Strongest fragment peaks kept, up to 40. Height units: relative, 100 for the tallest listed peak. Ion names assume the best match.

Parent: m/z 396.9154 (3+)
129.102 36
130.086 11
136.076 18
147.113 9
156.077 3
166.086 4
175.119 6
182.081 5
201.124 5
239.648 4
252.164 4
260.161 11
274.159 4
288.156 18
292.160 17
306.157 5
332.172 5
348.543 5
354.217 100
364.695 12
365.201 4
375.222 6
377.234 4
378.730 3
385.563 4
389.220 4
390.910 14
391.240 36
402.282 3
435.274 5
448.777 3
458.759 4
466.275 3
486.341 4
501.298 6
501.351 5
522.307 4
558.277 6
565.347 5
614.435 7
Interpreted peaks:
147.113 → y1 +K
402.282 → y3 +VR
501.351 → y4 +V
614.435 → y5 +I
288.156 → b4^2+
129.102 → y1-H2O
130.086 → y1-NH3
558.277 → b4-NH3
390.910 → p-H2O^3+
391.240 → p-NH3^3+
Top hit: RFRDIVVRK
Confidence: confident
Modified residues: none
Elemental formula: C53H93N19O12
Monoisotopic mass: 1187.7251 Da
Intensity explained: 35%
Source protein: Chromodomain Y-like protein 2 (CDYL2, Q8N8U2)
Species: Homo sapiens
Measured neutral mass: 1187.724 Da
Stretches of unproven order: R1-D4, V7-R8

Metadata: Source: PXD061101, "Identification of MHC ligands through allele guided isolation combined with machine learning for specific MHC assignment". The analysed material came from Homo sapiens. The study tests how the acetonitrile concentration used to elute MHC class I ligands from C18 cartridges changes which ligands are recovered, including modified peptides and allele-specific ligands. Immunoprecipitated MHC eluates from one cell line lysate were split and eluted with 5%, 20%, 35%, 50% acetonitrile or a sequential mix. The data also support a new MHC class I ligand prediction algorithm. The sample: strain: LP-1; material: cell line MHC class I immunopeptides; extract: 35% acetonitrile C18 elution. These peptides were analyzed without prior protease digestion. Run on Q Exactive, fragmented with HCD.